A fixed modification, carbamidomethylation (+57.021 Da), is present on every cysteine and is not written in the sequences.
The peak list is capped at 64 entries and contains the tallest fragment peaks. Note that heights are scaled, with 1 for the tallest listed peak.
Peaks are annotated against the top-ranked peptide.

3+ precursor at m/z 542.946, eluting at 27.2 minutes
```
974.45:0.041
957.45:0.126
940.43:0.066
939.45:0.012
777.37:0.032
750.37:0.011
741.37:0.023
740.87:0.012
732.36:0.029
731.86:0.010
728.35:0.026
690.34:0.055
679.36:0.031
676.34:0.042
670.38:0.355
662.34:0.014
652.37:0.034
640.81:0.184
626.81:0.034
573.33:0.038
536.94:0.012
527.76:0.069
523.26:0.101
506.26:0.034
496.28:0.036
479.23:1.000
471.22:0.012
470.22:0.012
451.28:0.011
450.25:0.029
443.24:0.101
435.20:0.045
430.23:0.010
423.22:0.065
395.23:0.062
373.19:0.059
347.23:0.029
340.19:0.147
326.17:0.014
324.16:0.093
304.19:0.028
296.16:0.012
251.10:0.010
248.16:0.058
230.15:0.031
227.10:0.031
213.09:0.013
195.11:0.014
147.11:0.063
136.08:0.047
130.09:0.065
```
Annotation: 147.11 -> y1; 248.16 -> y2; 347.23 -> y3; 573.33 -> y5; 670.38 -> y6; 450.25 -> y12+++; 435.20 -> b3; 373.19 -> b6++; 957.45 -> b8; 479.23 -> b8++; 527.76 -> b9++; 640.81 -> b11++; 690.34 -> b12++; 740.87 -> b13++; 130.09 -> y1-NH3; 230.15 -> y2-H2O; 652.37 -> y6-H2O; 728.35 -> b6-NH3; 939.45 -> b8-H2O; 940.43 -> b8-NH3; 470.22 -> b8-H2O++; 731.86 -> b13-H2O++; 251.10 -> a2; 536.94 -> parent-H2O+++; 195.11 -> internal PP; 213.09 -> internal PD; 227.10 -> internal PE; 324.16 -> internal PPE; 326.17 -> internal PEV; 423.22 -> internal PPEV; 523.26 -> internal PGRPD; 136.08 -> imm(Y)
Rank 1: YDRPGRPDPPEVTK (confidence 0.99)
Modifications: none | Monoisotopic mass: 1625.8162 Da | Matched intensity: 80% | Bond coverage: 8 of 13 | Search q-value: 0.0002 | Observed mass: 1625.816 Da | Order taken from the database: Y1-D2, P4-R6, P7-D8, P10-E11

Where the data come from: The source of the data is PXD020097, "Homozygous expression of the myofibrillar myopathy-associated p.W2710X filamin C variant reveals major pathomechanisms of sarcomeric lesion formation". The sample was sourced from Mus musculus. Sample conditions: material: soleus muscle fiber sarcoplasm, laser-microdissected; extract: tryptic digest. Enzyme used for proteolysis: trypsin. Which instrument? Q Exactive.